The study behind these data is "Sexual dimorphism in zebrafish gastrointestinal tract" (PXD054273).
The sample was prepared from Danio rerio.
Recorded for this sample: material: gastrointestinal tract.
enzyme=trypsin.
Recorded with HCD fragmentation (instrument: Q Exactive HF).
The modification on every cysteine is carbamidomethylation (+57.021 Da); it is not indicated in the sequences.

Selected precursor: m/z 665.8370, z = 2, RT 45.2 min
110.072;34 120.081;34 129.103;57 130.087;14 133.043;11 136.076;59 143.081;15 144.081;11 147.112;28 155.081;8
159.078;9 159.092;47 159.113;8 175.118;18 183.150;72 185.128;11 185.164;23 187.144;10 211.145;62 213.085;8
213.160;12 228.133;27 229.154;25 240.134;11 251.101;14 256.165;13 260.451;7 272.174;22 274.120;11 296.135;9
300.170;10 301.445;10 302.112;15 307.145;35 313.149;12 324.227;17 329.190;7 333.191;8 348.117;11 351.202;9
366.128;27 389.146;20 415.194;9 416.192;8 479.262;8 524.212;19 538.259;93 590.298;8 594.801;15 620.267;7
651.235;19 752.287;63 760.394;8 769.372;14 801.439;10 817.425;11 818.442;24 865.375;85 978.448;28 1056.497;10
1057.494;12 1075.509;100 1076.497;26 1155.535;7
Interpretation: AALPLLTNDDCK (confident)
Molecular formula: C56H95N15O20S | Calculated mass: 1329.6599 Da | Matched intensity: 41% | Source protein: chymotrypsin (ctrb.1, Q7SX97) | Precursor neutral mass: 1329.659 Da | Order not shown by the fragments: N8-D10
Fragment assignments:
y1-H2O	129.103
y1-NH3	130.087
imm(C(cam))	133.043
b2	143.081
y1	147.112
b3	256.165
y2	307.145
LPL internal	324.227
y9^2	538.259
y10^2	594.801
y5	651.235
y6	752.287
y7	865.375
y8	978.448
y9-H2O	1057.494
y9	1075.509